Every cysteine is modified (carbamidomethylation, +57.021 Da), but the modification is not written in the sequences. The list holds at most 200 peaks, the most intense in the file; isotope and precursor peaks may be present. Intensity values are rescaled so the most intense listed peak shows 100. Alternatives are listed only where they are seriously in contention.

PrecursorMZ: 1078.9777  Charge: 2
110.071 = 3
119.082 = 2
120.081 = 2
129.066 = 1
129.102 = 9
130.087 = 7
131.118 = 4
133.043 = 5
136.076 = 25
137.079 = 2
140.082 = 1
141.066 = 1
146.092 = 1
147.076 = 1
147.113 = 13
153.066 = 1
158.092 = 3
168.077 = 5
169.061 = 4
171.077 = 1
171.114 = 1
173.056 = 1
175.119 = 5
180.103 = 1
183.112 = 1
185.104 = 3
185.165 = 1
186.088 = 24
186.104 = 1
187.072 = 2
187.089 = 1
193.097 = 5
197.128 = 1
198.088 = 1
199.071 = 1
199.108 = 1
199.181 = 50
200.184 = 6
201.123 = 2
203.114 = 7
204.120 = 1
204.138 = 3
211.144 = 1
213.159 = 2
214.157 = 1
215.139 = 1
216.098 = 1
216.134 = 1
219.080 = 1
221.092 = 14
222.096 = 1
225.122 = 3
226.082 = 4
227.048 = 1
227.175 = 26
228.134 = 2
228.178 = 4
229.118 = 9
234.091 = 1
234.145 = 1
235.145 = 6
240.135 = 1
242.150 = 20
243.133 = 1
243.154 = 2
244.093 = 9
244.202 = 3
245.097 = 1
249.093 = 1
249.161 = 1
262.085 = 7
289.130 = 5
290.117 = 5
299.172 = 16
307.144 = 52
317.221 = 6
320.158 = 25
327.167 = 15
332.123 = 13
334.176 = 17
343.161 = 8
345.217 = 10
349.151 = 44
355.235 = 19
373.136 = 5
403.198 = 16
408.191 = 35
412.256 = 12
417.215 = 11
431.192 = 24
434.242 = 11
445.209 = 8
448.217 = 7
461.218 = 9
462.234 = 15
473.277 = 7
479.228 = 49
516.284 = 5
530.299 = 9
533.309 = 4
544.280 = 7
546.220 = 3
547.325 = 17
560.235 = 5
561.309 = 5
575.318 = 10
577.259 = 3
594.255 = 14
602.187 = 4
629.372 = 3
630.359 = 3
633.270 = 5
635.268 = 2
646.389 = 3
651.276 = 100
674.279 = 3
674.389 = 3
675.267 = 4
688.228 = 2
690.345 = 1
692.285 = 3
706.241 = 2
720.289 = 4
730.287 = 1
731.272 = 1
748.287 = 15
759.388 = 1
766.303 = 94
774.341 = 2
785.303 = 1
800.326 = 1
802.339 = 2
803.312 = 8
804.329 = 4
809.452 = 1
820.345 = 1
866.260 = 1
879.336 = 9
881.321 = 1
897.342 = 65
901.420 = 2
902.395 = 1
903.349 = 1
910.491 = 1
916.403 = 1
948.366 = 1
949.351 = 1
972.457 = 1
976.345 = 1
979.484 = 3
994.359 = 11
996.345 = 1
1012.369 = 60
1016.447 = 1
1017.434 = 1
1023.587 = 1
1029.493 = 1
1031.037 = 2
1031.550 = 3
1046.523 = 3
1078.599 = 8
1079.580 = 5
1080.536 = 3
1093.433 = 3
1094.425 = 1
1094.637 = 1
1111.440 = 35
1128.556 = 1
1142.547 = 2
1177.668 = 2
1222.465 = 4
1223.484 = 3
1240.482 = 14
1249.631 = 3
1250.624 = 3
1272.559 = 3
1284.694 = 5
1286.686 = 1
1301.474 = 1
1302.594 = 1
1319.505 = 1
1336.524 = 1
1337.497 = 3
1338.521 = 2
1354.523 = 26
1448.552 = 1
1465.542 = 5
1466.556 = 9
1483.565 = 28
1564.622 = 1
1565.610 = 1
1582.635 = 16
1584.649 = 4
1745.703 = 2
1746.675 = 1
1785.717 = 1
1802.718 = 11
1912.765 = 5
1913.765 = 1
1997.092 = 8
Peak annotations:
y6	651.276
y7	766.303
y8	897.342
y9	1012.369
y2	307.144
a2	199.181
y4	479.228
int QGY	349.151
y10	1111.440
y3	408.191
y13	1483.565
b2	227.175
y12	1354.523
int GYV	320.158
imm(Y)	136.076
int QG	186.088
int LQ	242.150
b3	355.235
a5	547.325
int LQG	299.172
y14	1582.635
y7-H2O	748.287
int LQGY	462.234
y5	594.255
int GY	221.092
y11	1240.482
y1	147.113
b4	412.256
y9-H2O	994.359
y16	1802.718
b5	575.318
int VE	229.118
y1-H2O	129.102
int EN	244.093
y4-H2O	461.218
y8-H2O	879.336
int VEN	343.161
int QGYV	448.217
y1-NH3	130.087
int TC	262.085
a2 M+1	200.184
y2-H2O	289.130
imm(C(cam))	133.043
y6-H2O	633.270
int ENE	373.136
y2-NH3	290.117
int GY-CO	193.097
y17-H2O	1912.765
b2 M+1	228.178
y11-H2O	1222.465
int EN-H2O	226.082
y12-NH3	1337.497
b9	1046.523
a6	646.389
int QG-CO	158.092
b6	674.389
y10-H2O	1093.433
int VE-CO	201.123
y15	1745.703
imm(Y) M+1	137.079
int LQ M+1	243.154
int DA	187.072
int EN M+1	245.097
y12-H2O	1336.524
y14-H2O	1564.622
int EN-CO	216.098
y17-H2O M+1	1913.765
b9-NH3	1029.493
int TC-CO	234.091
int N(+0.98)G	173.056
b10-NH3	1128.556
int QG M+1	187.089
int GY M+1	222.096
Possible peptides:
1. LLQGYVENEVDMN(+0.98)GDATCK (confidence 99%)
Mods: deamidation on N13
Chemical formula: C89H141N23O35S2
Precursor error: +0.3 ppm
Share of listed intensity explained: 73%
Bond coverage: 17 of 18
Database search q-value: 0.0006
Species: Spodoptera frugiperda
Neutral mass: 2155.941 Da
Residues whose order the peaks leave open: none

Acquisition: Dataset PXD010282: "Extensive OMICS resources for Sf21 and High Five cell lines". Organisms in this study: Spodoptera frugiperda and Trichoplusia ni. Sample details: strain: Sf21; material: cells; extract: tryptic peptides, high pH reversed-phase prefractionated; method: MaxQuant Andromeda peak list, HCD FTMS. Proteolysis: trypsin. Where isotope peaks gave a fragment's charge, it was converted to its singly charged m/z.